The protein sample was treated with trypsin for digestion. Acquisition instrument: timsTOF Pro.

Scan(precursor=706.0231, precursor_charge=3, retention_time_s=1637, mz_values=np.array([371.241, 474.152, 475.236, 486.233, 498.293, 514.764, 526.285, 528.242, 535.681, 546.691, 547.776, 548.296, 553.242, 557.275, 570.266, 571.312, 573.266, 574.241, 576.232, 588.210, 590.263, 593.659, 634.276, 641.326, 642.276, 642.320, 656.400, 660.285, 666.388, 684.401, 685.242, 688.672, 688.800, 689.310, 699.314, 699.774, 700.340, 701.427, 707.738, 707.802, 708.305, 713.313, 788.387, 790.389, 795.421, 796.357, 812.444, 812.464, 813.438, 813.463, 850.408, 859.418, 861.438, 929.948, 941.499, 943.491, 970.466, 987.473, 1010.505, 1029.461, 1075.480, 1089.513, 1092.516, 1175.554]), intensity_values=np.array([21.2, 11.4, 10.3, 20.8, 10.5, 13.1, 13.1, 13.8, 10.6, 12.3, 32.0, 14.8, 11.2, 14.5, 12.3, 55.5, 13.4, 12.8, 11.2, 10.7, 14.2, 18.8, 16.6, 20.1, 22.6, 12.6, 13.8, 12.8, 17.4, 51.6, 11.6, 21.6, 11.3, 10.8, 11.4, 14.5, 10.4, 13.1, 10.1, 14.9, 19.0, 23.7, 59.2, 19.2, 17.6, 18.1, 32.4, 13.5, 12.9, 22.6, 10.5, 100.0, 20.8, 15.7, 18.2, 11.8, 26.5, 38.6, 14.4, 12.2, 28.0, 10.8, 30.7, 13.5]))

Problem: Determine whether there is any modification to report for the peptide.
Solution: Nope.

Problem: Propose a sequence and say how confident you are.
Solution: KLQNSIQESTQAFDEHLK - 0.99

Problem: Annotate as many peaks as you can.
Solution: 526.285 is y4, 641.326 is y5, 788.387 is y6, 859.418 is y7, 987.473 is y8, 1175.554 is y10, 571.312 is b5, 684.401 is b6, 812.464 is b7, 941.499 is b8, 514.764 is b9++, 970.466 is y8-NH3, 708.305 is y12-NH3++, 666.388 is b6-H2O, 795.421 is b7-NH3, 1010.505 is b9-H2O, 656.400 is a6, 700.340 is parent-NH3+++

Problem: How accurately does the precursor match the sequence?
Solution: Referenced to the computed m/z of 706.0272, the error is -5.7 ppm.

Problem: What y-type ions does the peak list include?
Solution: y4, y5, y6, y7, y8 and y10.

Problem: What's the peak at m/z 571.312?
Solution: The identity of the m/z 571.312 peak is b5: the first 5 residues (KLQNS), charge 1+.

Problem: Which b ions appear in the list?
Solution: b5, b6, b7, b8 and b9.